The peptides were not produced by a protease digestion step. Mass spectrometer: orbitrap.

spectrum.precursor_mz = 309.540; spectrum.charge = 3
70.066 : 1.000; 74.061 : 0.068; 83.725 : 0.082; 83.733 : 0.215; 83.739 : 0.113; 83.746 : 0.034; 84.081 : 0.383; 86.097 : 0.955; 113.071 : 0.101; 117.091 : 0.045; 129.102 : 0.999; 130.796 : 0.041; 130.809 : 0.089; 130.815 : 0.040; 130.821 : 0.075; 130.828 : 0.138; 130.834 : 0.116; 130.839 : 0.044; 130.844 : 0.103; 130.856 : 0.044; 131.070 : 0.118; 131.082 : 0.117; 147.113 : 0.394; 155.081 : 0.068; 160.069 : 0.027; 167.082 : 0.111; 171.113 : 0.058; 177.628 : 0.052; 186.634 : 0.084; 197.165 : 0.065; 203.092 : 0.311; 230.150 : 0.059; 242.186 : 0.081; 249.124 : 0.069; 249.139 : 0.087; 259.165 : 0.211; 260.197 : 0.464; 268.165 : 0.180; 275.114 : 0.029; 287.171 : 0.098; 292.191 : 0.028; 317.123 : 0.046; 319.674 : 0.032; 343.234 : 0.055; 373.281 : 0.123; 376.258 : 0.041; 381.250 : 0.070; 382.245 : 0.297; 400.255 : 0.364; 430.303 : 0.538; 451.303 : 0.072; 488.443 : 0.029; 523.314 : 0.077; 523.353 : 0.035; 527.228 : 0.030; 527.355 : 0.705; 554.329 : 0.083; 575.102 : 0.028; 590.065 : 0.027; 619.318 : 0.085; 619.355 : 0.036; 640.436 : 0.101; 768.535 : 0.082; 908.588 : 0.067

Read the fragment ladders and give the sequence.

Precursor m/z 309.540, charge 3+, neutral mass 925.598 Da.

y series from the C-terminal end, starting value H2O + H+ (19.018):
y1 147.113: +128.095 = K
y2 260.197: +113.084 = L/I
y3 373.281: +113.084 = L/I
y4 430.303: +57.022 = G
y5 527.355: +97.052 = P
y6 640.436: +113.081 = L/I
y7 768.535: +128.099 = K
Gap from the last y ion to MH+: 158.07 = a gap that fits A + S, or G + T (order open)

b series (read from the N-terminus; start 1.007, a proton):
b? 287.171: +286.164 = a gap, not read here
b? 400.255: +113.084 = L/I
b? 554.329: +154.074 = a gap that fits G + P (order open)
The gap from the last b ion to the whole peptide (MH+, less water) is 354.27, which corresponds to a gap, not read here

Result: [gap 158.07]KLPGLLK, incomplete where a mass is shown. L is written for L/I.

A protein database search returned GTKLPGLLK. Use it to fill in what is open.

158.07 = GT (calculated 158.069)
Whole peptide: calculated 925.596 Da, measured 925.598.

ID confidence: very high, 99%
Fragment ions: immonium P = 70.066, y1-H2O = 129.102, immonium L/I = 86.097, y5 = 527.355, y4 = 430.303, y2 = 260.197, y1 = 147.113, immonium K-NH3 = 84.081, b4 = 400.255, b4-H2O = 382.245, internal-LPG = 268.165, y3 = 373.281, a2 = 131.082, y6 = 640.436, b3 = 287.171, b6 = 554.329, y7 = 768.535, y2-H2O = 242.186, internal-LPGL = 381.250, y1++ = 74.061, internal-PG = 155.081, internal-TK = 230.150, internal-GL = 171.113, internal-TKL = 343.234, y7-NH3++ = 376.258